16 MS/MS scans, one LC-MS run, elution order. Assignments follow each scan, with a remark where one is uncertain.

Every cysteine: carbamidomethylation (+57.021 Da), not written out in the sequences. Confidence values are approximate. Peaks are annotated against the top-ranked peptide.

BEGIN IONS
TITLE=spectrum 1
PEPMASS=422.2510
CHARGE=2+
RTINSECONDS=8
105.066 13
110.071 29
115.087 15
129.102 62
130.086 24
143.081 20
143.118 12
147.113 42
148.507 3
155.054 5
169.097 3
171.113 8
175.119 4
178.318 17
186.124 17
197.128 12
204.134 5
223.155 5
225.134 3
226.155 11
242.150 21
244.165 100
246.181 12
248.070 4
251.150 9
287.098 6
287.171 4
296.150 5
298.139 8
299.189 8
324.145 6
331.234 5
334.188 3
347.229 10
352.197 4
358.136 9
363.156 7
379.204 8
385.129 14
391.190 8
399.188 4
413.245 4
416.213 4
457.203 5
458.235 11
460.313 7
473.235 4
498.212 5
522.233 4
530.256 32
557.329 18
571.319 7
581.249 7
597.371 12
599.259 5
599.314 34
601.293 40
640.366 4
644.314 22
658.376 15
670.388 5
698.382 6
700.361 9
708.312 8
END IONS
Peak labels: 147.113 [y1 +K]; 331.234 [y3 +AL]; 557.329 [y5 +PE]; 658.376 [y6 +T]; 186.124 [b2 +GK]; 287.171 [b3 +T]; 129.102 [y1-H2O]; 130.086 [y1-NH3]; 640.366 [y6-H2O]; 169.097 [b2-NH3]; 413.245 [p-H2O^2+]
Peptide matches: {"GKTPEALK": "toss-up, 50%"}
Likely also present: AAVAGGGDPK/2 at m/z 421.72, with 143.081 [b2]; 242.150 [b3]; 244.165 [y2]; 416.213 [y4]; 473.235 [y5]; 530.256 [y6]; 601.293 [y7]; 700.361 [y8]

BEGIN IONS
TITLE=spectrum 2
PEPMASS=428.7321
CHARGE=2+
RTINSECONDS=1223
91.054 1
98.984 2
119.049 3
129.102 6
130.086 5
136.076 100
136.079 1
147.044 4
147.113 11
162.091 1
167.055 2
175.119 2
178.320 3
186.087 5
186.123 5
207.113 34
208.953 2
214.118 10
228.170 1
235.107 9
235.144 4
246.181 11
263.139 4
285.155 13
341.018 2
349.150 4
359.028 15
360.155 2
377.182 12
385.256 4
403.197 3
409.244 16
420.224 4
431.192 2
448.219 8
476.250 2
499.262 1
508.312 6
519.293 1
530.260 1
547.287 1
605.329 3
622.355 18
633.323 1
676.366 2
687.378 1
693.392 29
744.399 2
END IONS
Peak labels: 147.113 [y1 +K]; 622.355 [y6]; 693.392 [y7 +A]; 235.107 [b2 +YA]; 377.182 [b4 +AA]; 547.287 [b6 +LG]; 129.102 [y1-H2O]; 130.086 [y1-NH3]; 605.329 [y6-NH3]; 676.366 [y7-NH3]; 207.113 [a2]; 519.293 [a6]; 214.118 [int AAA]; 136.076 [immonium Y]
Peptide matches: {"YAAALGYK": "likely, 75%"}

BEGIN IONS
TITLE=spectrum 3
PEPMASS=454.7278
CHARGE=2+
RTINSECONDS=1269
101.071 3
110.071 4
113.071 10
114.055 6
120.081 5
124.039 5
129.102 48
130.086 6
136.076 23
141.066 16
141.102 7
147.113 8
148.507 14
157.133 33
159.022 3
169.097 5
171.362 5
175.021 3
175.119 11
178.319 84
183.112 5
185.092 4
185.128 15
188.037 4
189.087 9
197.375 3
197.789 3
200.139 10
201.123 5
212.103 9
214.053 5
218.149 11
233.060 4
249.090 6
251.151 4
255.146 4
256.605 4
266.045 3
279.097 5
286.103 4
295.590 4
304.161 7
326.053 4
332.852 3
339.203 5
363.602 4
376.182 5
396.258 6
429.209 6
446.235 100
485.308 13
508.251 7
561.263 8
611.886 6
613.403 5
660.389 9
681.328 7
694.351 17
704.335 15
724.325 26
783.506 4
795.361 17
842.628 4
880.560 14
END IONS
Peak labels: 175.119 [y1 +R]; 446.235 [y4 +PSS]; 561.263 [y5 +D]; 724.325 [y6 +Y]; 795.361 [y7 +A]; 185.128 [b2 +LA]; 429.209 [y4-NH3]; 157.133 [a2]; 136.076 [immonium Y]
Peptide matches: {"LAYDPSSR": "very likely, 85%"}
Precursor error: +1.2 ppm

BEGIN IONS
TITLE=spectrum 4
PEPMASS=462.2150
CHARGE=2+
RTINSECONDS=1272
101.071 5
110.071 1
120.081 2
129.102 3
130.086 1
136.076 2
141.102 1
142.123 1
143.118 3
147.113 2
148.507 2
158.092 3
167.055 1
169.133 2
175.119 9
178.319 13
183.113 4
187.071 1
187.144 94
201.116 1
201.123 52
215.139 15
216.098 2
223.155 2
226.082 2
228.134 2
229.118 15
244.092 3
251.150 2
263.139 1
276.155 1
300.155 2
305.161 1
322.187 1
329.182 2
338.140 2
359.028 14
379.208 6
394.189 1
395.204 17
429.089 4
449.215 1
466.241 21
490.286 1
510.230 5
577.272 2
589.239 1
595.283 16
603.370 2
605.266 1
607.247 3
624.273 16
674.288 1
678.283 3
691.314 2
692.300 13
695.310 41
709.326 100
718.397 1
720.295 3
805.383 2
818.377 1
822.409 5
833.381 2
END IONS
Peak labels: -
Peptide matches: no peptide assigned
Part of the spectrum fits: TLNESGFR/2 at m/z 462.23, with 175.119 [y1]; 215.139 [b2]; 322.187 [y2]; 329.182 [b3]; 379.208 [y3]; 466.241 [y4]; 595.283 [y5]; 709.326 [y6]; 822.409 [y7]

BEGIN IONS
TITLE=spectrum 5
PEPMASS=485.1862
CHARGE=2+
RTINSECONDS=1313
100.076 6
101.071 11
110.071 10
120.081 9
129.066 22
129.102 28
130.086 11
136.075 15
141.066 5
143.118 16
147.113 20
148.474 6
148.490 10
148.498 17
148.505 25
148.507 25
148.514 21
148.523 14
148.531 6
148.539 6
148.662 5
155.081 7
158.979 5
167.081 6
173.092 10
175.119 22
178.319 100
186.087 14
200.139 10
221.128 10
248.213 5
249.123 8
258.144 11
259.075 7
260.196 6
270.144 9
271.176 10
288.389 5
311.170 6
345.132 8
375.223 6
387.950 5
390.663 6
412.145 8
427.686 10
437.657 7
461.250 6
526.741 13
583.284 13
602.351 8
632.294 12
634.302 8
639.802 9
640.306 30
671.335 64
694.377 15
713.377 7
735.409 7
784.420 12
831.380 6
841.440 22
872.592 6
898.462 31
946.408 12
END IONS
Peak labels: -
Peptide matches: unassigned

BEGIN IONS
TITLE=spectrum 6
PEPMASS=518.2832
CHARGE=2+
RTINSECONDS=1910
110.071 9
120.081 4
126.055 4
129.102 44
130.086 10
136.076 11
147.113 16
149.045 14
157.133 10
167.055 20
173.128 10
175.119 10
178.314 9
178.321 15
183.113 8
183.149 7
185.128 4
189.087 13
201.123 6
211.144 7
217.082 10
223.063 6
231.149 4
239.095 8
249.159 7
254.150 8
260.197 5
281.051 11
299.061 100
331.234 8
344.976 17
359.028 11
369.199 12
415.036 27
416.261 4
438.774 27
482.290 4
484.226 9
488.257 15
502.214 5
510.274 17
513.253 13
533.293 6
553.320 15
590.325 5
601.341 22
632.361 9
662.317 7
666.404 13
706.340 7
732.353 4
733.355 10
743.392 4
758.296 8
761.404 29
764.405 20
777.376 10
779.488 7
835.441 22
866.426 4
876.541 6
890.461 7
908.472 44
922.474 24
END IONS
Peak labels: 175.119 [y1 +R]; 488.257 [y4 +QNA]; 601.341 [y5 +L]; 764.405 [y6 +Y]; 835.441 [y7 +A]; 922.474 [y8 +S]; 201.123 [b2 +LS]; 183.113 [b2-H2O]; 254.150 [b3-H2O]; 173.128 [a2]; 136.076 [immonium Y]
Peptide matches: {"LSAYLQNAR": "near certain, 98%"}
Precursor error: +0.9 ppm
Likely also present: KFEVSDAIK/2 at m/z 518.79, with 147.113 [y1]; 260.197 [y2]; 331.234 [y3]; 533.293 [y5]; 632.361 [y6]; 706.340 [b6]; 761.404 [y7]; 777.376 [b7]; 890.461 [b8]; 908.472 [y8]

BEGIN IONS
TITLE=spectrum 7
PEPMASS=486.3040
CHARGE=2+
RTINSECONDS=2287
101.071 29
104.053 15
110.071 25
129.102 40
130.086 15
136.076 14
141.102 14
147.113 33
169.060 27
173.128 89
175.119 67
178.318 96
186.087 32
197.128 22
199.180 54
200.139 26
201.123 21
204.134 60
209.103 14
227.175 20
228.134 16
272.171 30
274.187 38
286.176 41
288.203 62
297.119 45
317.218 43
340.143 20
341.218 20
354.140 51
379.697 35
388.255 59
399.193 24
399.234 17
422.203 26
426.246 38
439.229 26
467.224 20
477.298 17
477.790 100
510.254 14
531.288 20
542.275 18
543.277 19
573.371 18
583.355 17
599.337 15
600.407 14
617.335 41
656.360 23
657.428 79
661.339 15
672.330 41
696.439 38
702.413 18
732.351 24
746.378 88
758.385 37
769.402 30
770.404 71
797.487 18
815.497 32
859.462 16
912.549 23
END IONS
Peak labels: 147.113 [y1 +K]; 204.134 [y2 +G]; 317.218 [y3 +L]; 388.255 [y4 +A]; 702.413 [y7 +SLN]; 815.497 [y8 +L]; 129.102 [y1-H2O]; 130.086 [y1-NH3]; 797.487 [y8-H2O]; 477.298 [p-H2O^2+]; 477.790 [p-NH3^2+]
Peptide matches: {"RLSLNALGK": "very likely, 85%"}
Precursor error: +1.1 ppm

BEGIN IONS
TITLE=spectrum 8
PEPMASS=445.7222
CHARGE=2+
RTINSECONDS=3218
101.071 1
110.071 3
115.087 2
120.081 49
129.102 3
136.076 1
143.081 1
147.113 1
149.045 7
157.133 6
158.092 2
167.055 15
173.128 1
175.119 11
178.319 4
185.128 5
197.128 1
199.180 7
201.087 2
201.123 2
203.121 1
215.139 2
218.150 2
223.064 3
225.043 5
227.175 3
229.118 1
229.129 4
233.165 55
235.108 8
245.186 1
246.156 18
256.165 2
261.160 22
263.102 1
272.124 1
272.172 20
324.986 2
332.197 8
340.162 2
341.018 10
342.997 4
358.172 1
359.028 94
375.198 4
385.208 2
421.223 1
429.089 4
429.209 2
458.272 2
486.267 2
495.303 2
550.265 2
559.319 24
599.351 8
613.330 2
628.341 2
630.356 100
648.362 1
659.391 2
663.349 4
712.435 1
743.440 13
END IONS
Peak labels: -
Peptide matches: no confident match

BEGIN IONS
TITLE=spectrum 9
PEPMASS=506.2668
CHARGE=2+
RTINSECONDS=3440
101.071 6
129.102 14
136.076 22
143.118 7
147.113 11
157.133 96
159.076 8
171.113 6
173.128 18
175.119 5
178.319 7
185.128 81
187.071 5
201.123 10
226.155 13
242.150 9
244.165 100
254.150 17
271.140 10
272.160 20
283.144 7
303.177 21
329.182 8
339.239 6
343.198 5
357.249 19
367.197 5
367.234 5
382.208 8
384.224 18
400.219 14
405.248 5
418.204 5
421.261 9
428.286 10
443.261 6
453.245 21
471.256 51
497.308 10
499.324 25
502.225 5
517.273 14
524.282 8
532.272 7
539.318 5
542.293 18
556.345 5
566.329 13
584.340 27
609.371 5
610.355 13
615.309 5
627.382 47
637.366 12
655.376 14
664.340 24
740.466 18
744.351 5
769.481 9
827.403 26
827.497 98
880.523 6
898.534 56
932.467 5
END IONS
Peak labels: 175.119 [y1 +R]; 303.177 [y2 +Q]; 418.204 [y3 +D]; 517.273 [y4 +V]; 664.340 [y5 +F]; 827.403 [y6 +Y]; 185.128 [b2 +AL]; 157.133 [a2]; 101.071 [immonium Q]; 136.076 [immonium Y]
Peptide matches: {"ALYFVDQR": "very likely, 90%"}
Precursor error: +0.5 ppm
Likely also present: IASLQAAIPK/2 at m/z 506.31, with 147.113 [y1]; 244.165 [y2]; 272.160 [b3]; 357.249 [y3]; 428.286 [y4]; 499.324 [y5]; 584.340 [b6]; 627.382 [y6]; 655.376 [b7]; 740.466 [y7]; 827.497 [y8]; 898.534 [y9]

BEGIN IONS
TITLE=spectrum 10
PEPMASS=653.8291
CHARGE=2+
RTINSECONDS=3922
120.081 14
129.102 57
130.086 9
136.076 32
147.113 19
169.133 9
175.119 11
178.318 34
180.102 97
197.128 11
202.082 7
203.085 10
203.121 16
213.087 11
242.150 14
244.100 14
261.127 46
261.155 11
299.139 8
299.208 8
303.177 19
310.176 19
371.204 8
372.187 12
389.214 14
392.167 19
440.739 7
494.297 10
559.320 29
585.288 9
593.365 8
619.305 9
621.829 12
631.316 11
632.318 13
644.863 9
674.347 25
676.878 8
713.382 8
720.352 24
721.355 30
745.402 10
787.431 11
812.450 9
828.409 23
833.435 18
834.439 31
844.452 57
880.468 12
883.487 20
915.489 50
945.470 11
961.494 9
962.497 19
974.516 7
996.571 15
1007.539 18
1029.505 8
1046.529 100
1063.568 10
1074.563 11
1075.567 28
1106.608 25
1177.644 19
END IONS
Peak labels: -
Peptide matches: unidentified
Part of the spectrum fits: KAVDDAIVALYK/2 at m/z 653.38, with 147.113 [y1]; 299.208 [b3]; 310.176 [y2]; 494.297 [y4]; 593.365 [y5]; 713.382 [b7]; 812.450 [b8]; 883.487 [b9]; 996.571 [b10]; 1007.539 [y9]; 1106.608 [y10]; 1177.644 [y11]

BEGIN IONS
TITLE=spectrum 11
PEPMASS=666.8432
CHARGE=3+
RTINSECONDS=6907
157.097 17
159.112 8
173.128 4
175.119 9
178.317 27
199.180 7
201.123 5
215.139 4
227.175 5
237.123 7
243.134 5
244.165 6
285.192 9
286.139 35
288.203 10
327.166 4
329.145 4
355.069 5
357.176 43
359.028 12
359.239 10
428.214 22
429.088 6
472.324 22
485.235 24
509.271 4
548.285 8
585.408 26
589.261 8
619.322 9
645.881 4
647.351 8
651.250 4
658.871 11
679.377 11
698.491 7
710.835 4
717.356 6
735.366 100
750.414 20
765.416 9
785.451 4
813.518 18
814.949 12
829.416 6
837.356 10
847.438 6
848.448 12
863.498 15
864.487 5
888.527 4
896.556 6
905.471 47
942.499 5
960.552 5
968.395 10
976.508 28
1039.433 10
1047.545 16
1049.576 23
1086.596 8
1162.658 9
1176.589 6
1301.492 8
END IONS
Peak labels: -
Peptide matches: no confident match

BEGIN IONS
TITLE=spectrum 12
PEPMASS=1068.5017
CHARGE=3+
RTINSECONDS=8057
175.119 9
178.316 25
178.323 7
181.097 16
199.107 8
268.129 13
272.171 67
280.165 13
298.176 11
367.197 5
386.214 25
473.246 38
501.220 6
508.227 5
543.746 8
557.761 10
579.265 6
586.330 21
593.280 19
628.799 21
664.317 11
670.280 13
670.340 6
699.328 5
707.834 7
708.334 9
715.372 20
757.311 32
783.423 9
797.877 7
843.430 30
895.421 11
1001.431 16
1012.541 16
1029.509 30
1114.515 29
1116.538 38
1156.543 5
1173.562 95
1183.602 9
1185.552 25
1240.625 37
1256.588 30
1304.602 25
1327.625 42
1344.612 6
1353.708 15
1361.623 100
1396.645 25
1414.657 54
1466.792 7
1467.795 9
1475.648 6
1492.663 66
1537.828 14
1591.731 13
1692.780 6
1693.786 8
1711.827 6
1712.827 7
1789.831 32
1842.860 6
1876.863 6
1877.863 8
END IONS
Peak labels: 175.119 [y1 +R]; 272.171 [y2 +P]; 386.214 [y3 +N]; 473.246 [y4 +S]; 586.330 [y5 +L]; 715.372 [y6 +E]; 843.430 [y7 +Q]; 1029.509 [y8 +W]; 1116.538 [y9 +S]; 1173.562 [y10 +G]; 1304.602 [y11 +M]; 1361.623 [y12 +G]; 1492.663 [y13 +M]; 1591.731 [y14 +V]; 1692.780 [y15 +T]; 1789.831 [y16 +P]; 895.421 [y16^2+]; 1876.863 [y17 +S]; 670.280 [b6]; 757.311 [b7 +S]; 1001.431 [b9 +PF]; 501.220 [b9^2+]; 1114.515 [b10 +I]; 557.761 [b10^2+]; 1185.552 [b11 +A]; 593.280 [b11^2+]; 1256.588 [b12 +A]; 628.799 [b12^2+]; 1327.625 [b13 +A]; 664.317 [b13^2+]; 1414.657 [b14 +S]; 707.834 [b14^2+]; 1711.827 [b17 +PTV]; 1842.860 [b18 +M]; 1156.543 [y10-NH3]; 1475.648 [y13-NH3]; 1396.645 [b14-H2O]; 797.877 [b16-H2O^2+]; 181.097 [int PT-H2O]; 199.107 [int PT]; 280.165 [int PTV-H2O]; 298.176 [int PTV]; 708.334 [b14^2+ isotope]; 1693.786 [y15 isotope]; 1712.827 [b17 isotope]; 1877.863 [y17 isotope]
Peptide matches: {"VCAAMHSPFIAAASPTVMGMGSWQELSNPR": "near certain, 98%"}
Precursor error: +0.4 ppm

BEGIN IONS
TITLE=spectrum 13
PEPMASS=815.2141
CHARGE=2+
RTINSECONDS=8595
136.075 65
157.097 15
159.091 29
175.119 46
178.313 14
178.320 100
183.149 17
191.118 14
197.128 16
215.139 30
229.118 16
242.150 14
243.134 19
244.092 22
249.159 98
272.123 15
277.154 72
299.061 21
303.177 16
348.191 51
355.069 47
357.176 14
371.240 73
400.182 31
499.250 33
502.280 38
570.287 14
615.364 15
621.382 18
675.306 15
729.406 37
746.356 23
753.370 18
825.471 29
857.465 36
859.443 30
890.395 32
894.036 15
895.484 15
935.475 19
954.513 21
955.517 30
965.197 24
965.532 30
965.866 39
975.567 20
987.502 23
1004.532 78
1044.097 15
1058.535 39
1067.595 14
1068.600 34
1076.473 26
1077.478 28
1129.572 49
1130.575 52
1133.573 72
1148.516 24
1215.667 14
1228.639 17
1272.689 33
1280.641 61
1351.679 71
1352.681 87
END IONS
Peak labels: -
Peptide matches: no peptide assigned

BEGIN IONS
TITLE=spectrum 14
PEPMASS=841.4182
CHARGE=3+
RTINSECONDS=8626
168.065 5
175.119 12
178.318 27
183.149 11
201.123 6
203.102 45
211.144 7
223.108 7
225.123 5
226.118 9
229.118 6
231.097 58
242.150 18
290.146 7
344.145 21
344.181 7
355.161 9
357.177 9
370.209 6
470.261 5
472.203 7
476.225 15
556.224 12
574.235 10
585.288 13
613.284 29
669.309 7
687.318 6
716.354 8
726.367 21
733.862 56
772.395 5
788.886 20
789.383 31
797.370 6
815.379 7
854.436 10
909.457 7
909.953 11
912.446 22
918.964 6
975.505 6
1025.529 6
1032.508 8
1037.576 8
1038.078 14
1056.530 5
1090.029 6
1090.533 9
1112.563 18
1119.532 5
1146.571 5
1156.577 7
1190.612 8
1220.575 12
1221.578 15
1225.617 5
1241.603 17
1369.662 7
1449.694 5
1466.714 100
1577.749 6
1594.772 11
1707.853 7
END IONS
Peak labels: 175.119 [y1 +R]; 290.146 [y2 +D]; 476.225 [y3 +W]; 613.284 [y4 +H]; 726.367 [y5 +L]; 912.446 [y6 +W]; 1025.529 [y7 +L]; 1112.563 [y8 +S]; 1241.603 [y9 +E]; 1369.662 [y10 +Q]; 1466.714 [y11 +P]; 733.862 [y11^2+]; 1594.772 [y12 +Q]; 1707.853 [y13 +L]; 854.436 [y13^2+]; 1032.508 [y16^2+ +DLQ]; 1090.029 [y17^2+ +D]; 1146.571 [y18^2+ +L]; 231.097 [b2 +TE]; 344.181 [b3 +L]; 574.235 [b5 +DD]; 687.318 [b6 +L]; 815.379 [b7 +Q]; 1449.694 [y11-NH3]; 1577.749 [y12-NH3]; 788.886 [y12-H2O^2+]; 789.383 [y12-NH3^2+]; 909.457 [y14-H2O^2+]; 909.953 [y14-NH3^2+]; 556.224 [b5-H2O]; 669.309 [b6-H2O]; 797.370 [b7-H2O]; 203.102 [a2]; 201.123 [int SL]; 226.118 [int QP]; 229.118 [int LD]; 242.150 [int LQ]; 344.145 [int LDD]; 355.161 [int PQE]; 357.177 [int DLQ]; 370.209 [int QLQ]; 470.261 [int DLQL]; 472.203 [int DDLQ]; 1090.533 [y17^2+ isotope]
Peptide matches: {"TELDDLQLQPQESLWLHWDR": "near certain, 99%"}
Precursor error: +3.6 ppm

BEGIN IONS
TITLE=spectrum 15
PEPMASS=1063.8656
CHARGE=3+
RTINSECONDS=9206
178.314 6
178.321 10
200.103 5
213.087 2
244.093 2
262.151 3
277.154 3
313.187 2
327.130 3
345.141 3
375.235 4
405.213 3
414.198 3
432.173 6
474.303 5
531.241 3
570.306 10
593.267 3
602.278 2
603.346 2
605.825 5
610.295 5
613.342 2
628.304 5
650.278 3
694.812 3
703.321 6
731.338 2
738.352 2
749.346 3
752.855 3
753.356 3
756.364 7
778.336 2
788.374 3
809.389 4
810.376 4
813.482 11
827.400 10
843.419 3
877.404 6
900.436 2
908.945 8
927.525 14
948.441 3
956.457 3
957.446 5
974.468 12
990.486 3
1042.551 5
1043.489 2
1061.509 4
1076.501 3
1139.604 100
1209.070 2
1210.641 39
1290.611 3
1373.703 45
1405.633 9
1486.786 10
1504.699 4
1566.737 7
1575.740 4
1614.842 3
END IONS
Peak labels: 262.151 [y2 +SR]; 375.235 [y3 +I]; 474.303 [y4 +V]; 603.346 [y5 +E]; 813.482 [y7 +PL]; 927.525 [y8 +N]; 1042.551 [y9 +D]; 1139.604 [y10 +P]; 570.306 [y10^2+]; 1210.641 [y11 +A]; 605.825 [y11^2+]; 1373.703 [y12 +Y]; 1486.786 [y13 +L]; 1614.842 [y14 +Q]; 628.304 [b7]; 756.364 [b8 +Q]; 827.400 [b9 +A]; 974.468 [b10 +F]; 1061.509 [b11 +S]; 1290.611 [b13 +TQ]; 1405.633 [b14 +D]; 1504.699 [b15 +V]; 1575.740 [b16 +A]; 610.295 [b7-H2O]; 738.352 [b8-H2O]; 809.389 [b9-H2O]; 810.376 [b9-NH3]; 956.457 [b10-H2O]; 957.446 [b10-NH3]; 1043.489 [b11-H2O]; 200.103 [int QA]; 213.087 [int PD]; 244.093 [int QD]; 277.154 [int LY]; 313.187 [int AQL]; 327.130 [int PDN]; 345.141 [int TQD]; 405.213 [int QLY]; 414.198 [int QDVA]; 432.173 [int STQD]
Peptide matches: {"AGQNGTVQAFSTQDVAQLYAPDNPLEVISR": "likely, 75%", "AGQNGTVQAFSTQDVAQLYAPDNPLEVLSR": "long shot, 25%"}
I/L variants: identical fragment masses.

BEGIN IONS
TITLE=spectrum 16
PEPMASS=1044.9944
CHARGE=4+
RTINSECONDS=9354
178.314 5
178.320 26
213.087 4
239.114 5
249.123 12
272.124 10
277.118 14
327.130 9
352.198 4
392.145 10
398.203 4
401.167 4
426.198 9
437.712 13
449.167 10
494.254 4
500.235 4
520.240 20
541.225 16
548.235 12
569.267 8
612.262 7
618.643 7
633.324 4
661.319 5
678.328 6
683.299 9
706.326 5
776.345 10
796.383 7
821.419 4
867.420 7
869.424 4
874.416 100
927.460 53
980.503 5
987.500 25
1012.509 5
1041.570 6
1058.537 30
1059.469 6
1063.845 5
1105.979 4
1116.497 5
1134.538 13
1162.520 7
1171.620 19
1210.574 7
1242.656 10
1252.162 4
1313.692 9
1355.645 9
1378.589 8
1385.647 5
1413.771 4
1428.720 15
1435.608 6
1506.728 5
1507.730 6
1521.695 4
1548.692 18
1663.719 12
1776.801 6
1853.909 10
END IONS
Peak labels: -
Peptide matches: not identified

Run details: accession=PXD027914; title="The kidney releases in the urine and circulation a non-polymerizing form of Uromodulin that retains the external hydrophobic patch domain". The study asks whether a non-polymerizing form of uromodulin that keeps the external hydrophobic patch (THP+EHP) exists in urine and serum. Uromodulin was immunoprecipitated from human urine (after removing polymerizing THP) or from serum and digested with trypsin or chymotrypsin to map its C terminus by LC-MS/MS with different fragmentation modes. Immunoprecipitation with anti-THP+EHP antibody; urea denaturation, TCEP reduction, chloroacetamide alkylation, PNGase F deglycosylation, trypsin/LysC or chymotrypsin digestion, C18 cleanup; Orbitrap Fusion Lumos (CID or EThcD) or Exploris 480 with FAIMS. Recorded for this sample: organism: Homo sapiens; method: Orbitrap Fusion Lumos, trypsin digest, EThcD. Peptides were generated by digestion with trypsin. The fragmentation method was HCD.